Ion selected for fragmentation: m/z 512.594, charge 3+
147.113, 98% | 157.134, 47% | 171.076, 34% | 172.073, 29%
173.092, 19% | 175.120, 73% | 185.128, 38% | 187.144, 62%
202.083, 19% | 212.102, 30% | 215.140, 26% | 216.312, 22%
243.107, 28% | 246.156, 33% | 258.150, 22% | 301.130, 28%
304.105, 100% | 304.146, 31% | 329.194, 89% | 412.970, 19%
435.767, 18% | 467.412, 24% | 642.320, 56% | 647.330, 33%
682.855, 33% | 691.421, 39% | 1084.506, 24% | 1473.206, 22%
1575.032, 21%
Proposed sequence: NGAAQRPGAAPTDGPR (confidence 0.90)
PTMs: none | Theoretical neutral mass: 1534.7601 Da | Cleavages seen: 5 of 15 | Observed mass: 1534.760 Da | Order taken from the database: N1-G2, A4-A10, P11-D13, G14-P15
Fragment annotation:
175.120: y_1
329.194: y_3
642.320: y_6
647.330: y_13^2
682.855: y_14^2
172.073: b_2
243.107: b_3

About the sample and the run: The origin of the sample is Bos taurus. Conditions of this sample: material: anterior pituitary; time: 21 weeks of age. Proteolytic enzyme: trypsin. Instrument = Q Exactive HF; fragmentation = HCD.